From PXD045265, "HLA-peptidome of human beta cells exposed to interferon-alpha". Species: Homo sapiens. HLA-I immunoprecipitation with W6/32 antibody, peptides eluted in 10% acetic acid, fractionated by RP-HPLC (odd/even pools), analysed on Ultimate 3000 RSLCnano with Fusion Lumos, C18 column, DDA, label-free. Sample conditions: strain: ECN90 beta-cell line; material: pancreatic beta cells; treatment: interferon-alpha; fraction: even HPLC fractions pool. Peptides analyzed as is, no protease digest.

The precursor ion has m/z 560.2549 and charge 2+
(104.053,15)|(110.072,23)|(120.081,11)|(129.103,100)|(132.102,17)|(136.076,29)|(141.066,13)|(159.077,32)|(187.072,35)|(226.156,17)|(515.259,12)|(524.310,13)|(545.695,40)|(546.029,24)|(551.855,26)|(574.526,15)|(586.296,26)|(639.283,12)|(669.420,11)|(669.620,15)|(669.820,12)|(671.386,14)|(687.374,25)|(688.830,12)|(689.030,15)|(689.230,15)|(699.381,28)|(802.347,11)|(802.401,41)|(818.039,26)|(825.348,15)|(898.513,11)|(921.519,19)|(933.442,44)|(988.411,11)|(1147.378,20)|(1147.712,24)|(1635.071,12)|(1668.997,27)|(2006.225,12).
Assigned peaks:
m/z 104.05: immonium M
m/z 132.10: y1
m/z 136.08: immonium Y
m/z 159.08: a2
m/z 187.07: b2
m/z 524.31: y4
m/z 687.37: y5
m/z 802.40: y6
m/z 825.35: b7
m/z 933.44: y7
m/z 988.41: b8
Matches:
1) GEMDYKTYL (confidence 0.99)
Modified residues: none | Elemental formula: C50H74N10O17S | Monoisotopic mass: 1118.4954 Da | Precursor error: -0.1 ppm | Explained intensity: 31% | From protein: Serine/threonine-protein phosphatase 2A regulatory subunit B'' subunit gamma (PPP2R3C, Q969Q6) | Protein positions: 323-331 | Neutral mass: 1118.495 Da | Residues the ladder does not order: G1-E2, K6-T7